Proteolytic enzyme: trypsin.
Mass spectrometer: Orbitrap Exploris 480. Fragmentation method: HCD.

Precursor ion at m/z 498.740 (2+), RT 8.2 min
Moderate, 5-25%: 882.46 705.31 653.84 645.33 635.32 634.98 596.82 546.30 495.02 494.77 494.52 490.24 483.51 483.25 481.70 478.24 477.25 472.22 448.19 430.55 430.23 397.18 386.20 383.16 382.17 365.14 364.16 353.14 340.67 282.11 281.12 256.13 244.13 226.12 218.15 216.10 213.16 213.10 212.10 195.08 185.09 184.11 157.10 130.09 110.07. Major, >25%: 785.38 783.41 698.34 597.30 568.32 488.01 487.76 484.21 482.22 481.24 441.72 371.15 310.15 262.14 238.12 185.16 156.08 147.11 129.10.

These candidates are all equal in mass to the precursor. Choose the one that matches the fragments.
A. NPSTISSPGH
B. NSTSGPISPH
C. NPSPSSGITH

The answer is A. Count the b and y ions that match: 10 for A, 2 for B and 5 for C.

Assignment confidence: very high
Fragment matches: Imm-H = 110.07 | y1 = 156.08 | a2 = 184.11 | b2-NH3 = 195.08 | b2 = 212.10 | y2 = 213.10 | b3-H2O = 281.12 | b3-NH3 = 282.11 | y3 = 310.15 | y7-H2O^2 = 340.67 | b4-H2O = 382.17 | b4-NH3 = 383.16 | y4 = 397.18 | y9^2 = 441.72 | y5 = 484.21 | y6 = 597.30 | y7 = 698.34 | y8 = 785.38